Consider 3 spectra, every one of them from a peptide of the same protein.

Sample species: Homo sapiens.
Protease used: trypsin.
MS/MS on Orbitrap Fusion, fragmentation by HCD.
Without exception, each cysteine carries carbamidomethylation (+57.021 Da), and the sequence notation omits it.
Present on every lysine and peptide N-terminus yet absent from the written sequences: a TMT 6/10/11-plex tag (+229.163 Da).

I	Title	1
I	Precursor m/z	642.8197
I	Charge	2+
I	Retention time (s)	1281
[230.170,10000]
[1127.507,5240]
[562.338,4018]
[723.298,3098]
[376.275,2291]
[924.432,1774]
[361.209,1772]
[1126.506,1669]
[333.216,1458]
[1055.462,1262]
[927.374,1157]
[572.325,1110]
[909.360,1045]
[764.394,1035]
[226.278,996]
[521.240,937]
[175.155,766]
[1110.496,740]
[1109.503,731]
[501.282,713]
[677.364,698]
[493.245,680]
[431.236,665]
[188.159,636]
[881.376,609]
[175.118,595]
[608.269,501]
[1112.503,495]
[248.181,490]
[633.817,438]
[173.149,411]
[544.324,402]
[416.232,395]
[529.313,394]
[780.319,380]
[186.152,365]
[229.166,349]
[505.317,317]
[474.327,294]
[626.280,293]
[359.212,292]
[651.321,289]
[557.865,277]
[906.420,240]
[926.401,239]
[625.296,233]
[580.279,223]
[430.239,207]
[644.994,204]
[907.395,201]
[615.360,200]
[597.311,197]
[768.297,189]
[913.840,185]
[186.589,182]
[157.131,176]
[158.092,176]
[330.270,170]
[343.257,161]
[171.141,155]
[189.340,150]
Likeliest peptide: MCSDGEK, probability 99%
Assigned peaks: whole tag at 230.17; a1 at 333.22; b1 at 361.21; y1 at 376.28; a2 at 493.25; y2 at 505.32; b2 at 521.24; y3-H2O at 544.32; y3 at 562.34; a3 at 580.28; b3 at 608.27; prec-H2O 2+ at 633.82; y4 at 677.36; b4 at 723.30; y5 at 764.39; b5 at 780.32; y6-H2O at 906.42; y6-NH3 at 907.40; b6 at 909.36; y6 at 924.43

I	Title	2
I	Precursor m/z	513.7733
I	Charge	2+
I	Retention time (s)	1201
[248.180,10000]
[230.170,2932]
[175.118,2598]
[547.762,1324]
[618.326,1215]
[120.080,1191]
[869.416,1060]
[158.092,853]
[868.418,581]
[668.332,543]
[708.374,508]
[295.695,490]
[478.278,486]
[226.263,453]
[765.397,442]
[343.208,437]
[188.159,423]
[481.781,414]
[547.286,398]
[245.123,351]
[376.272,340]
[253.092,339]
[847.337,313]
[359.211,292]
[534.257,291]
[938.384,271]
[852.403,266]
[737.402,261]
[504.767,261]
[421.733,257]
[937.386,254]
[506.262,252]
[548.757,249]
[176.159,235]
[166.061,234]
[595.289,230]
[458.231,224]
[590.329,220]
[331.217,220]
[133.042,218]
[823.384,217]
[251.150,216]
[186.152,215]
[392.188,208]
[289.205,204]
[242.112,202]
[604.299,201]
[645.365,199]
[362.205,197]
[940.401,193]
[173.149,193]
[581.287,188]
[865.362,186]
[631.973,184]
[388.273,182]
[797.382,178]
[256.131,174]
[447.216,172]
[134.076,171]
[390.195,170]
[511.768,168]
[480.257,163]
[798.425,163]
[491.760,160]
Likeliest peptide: ESTAFSR, probability 95%
Assigned peaks: Imm-F at 120.08; y1-NH3 at 158.09; y1 at 175.12; whole tag at 230.17; y2-NH3 at 245.12; a1 at 331.22; b1 at 359.21; y3-NH3 at 392.19; y4 at 480.26; prec-H2O 2+ at 504.77; b3 at 547.29; a4 at 590.33; b4 at 618.33; y6 at 668.33; a5 at 737.40; b5 at 765.40

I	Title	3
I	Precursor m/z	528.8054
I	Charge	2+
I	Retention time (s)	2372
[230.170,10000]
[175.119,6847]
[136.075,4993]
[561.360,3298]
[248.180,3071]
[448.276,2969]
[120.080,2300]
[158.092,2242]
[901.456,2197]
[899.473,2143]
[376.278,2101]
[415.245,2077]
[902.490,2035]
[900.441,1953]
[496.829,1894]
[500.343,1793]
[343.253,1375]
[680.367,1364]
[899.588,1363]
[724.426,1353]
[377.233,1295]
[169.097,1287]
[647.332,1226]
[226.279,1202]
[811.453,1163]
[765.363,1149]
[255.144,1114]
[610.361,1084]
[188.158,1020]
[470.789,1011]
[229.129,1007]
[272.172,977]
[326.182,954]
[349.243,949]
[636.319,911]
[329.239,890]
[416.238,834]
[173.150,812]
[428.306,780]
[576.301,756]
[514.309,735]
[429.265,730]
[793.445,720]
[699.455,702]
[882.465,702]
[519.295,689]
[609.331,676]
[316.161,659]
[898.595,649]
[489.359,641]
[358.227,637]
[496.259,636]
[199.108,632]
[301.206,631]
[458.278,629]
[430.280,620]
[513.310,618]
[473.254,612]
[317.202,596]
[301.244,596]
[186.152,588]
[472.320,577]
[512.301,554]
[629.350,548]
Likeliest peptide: FAIYSAR, probability 99%
Assigned peaks: Imm-F at 120.08; Imm-Y at 136.08; y1-NH3 at 158.09; y1 at 175.12; y2-NH3 at 229.13; whole tag at 230.17; y3-NH3 at 316.16; a1 at 349.24; b1 at 377.23; b2 at 448.28; y4 at 496.26; b3 at 561.36; y5 at 609.33; y6 at 680.37; b4 at 724.43; b5-H2O at 793.45; b5 at 811.45

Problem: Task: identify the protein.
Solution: DNA repair protein complementing XP-C cells (XPC, Q01831).

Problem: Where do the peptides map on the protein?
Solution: ESTAFSR (149-155), FAIYSAR (287-293), MCSDGEK (513-519).

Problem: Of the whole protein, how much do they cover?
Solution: 21 of 940 residues; coverage 2%.